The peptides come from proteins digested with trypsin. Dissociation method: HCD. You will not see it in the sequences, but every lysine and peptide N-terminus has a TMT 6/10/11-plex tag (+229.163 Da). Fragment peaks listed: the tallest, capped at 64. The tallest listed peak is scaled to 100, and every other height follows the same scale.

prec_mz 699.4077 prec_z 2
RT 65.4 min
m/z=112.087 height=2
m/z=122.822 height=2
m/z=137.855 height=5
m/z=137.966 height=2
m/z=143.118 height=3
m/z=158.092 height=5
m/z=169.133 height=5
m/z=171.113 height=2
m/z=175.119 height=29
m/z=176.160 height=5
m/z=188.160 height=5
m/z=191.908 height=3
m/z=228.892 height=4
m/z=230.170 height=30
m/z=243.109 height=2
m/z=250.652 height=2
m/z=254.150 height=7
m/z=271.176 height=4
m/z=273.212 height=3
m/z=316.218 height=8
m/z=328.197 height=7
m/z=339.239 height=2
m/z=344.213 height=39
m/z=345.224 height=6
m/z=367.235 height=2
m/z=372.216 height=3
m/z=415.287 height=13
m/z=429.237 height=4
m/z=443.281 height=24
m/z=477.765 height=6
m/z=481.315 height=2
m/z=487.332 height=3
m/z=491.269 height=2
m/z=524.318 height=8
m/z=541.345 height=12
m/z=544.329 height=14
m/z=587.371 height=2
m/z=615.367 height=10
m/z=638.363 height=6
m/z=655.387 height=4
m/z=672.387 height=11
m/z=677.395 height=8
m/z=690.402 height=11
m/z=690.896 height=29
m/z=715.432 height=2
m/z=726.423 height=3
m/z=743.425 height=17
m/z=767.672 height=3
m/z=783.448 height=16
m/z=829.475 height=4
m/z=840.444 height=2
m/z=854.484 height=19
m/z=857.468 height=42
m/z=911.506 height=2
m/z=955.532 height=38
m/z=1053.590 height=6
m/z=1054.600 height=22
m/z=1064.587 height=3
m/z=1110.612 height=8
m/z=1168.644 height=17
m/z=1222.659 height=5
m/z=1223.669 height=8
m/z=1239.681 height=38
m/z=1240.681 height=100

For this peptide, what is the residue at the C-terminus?
Arginine, symbol R.

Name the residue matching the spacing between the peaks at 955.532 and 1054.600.
Difference 99.068, in line with valine (V) (residue mass 99.068).

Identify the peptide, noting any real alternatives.
NVTAGANPVGIR
Posterior probability: 99%

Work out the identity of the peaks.
  175.119 y1
  345.224 y3
  541.345 y5
  655.387 y6
  328.197 y6^2
  726.423 y7
  783.448 y8
  854.484 y9
  955.532 y10
  1054.600 y11
  344.213 b1
  443.281 b2
  544.329 b3
  615.367 b4
  672.387 b5
  743.425 b6
  857.468 b7
  1053.590 b9
  1110.612 b10
  158.092 y1-NH3
  271.176 y2-NH3
  524.318 y5-NH3
  638.363 y6-NH3
  840.444 b7-NH3
  316.218 a1
  415.287 a2
  587.371 a4
  715.432 a6
  829.475 a7
  690.402 p-H2O^2
  690.896 p-NH3^2
  143.118 internal-GI-CO
  171.113 internal-GI
  243.109 internal-GAN
  254.150 internal-PVG
  367.235 internal-PVGI
  112.087 imm(R-NH3)
  230.170 intact tag